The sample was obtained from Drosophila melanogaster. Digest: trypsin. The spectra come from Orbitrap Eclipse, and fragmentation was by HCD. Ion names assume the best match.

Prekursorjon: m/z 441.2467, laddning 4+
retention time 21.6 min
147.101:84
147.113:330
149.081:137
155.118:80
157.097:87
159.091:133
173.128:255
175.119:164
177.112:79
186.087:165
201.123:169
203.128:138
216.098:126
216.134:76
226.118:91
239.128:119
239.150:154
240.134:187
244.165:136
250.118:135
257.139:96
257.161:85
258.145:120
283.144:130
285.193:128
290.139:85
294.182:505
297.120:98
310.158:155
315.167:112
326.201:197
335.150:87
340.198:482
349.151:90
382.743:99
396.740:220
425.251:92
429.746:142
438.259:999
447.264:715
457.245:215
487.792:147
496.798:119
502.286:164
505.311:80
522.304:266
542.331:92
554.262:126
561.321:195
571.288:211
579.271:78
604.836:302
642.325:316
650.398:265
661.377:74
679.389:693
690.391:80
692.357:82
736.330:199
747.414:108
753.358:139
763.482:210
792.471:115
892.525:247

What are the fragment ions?
y1 147.113
y2 294.182
y3 457.245
y4 571.288
y5 642.325
b3 285.193
b6 542.331
b7 679.389
b7^2 340.198
b8 792.471
b8^2 396.740
b9^2 447.264
b10^2 496.798
y4-NH3 554.262
y6-NH3 753.358
b7-H2O 661.377
b9-H2O^2 438.259
b10-H2O^2 487.792
GV internal 157.097
TV-CO internal 173.128
AN internal 186.087
TV internal 201.123
VGT-H2O internal 240.134
VGT internal 258.145
ANY internal 349.151

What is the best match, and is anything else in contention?
KGVVGTHITVQANYFK, probability 0.99

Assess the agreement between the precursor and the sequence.
The calculated m/z is 441.2466, so the error is +0.2 ppm.

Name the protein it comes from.
Protein aubergine (aub, O76922), residues 104 to 119.